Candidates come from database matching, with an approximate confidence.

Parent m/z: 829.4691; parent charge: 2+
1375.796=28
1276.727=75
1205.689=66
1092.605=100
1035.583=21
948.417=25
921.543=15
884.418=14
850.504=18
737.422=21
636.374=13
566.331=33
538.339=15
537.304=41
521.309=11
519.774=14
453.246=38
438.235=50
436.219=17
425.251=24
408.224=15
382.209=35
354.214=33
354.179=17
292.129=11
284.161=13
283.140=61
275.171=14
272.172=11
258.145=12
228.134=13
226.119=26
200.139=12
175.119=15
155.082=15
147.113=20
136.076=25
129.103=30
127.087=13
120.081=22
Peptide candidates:
1) GPQVALGNALTVVYQK [almost certain, 99%]
Calculated monoisotopic mass: 1656.9199 Da
Precursor mass error: +2.3 ppm
Bonds covered: 14 of 15
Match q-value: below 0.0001
Protein match: Drosophila dodeca-satellite protein 1 (Dp1, Q9U982)
Residues: 363-378
Observed mass: 1656.924 Da
What each peak is: {"147.113": "y_1 +K", "275.171": "y_2 +Q", "438.235": "y_3 +Y", "537.304": "y_4 +V", "636.374": "y_5 +V", "737.422": "y_6 +T", "850.504": "y_7 +L", "921.543": "y_8 +A", "1035.583": "y_9 +N", "1092.605": "y_10 +G", "1205.689": "y_11 +L", "1276.727": "y_12 +A", "1375.796": "y_13 +V", "155.082": "b_2 +GP", "283.140": "b_3 +Q", "382.209": "b_4 +V", "453.246": "b_5 +A", "566.331": "b_6 +L", "129.103": "y_1-H2O", "258.145": "y_2-NH3", "436.219": "b_5-NH3", "127.087": "a_2", "354.214": "a_4", "425.251": "a_5", "538.339": "a_6", "200.139": "internal QV-CO", "226.119": "internal PQ", "228.134": "internal QV", "292.129": "internal YQ", "136.076": "imm(Y)"}

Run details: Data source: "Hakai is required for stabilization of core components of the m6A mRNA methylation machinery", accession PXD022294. The sample was taken from Drosophila melanogaster. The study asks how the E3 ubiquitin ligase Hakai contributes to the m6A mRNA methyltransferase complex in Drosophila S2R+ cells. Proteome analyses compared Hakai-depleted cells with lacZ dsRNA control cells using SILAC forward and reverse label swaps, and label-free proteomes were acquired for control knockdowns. Conditions of this sample: strain: S2R+; material: cells; genotype: control knockdown (lacZ dsRNA). Proteolytic enzyme: trypsin. Instrument and fragmentation method: Q Exactive Plus, HCD.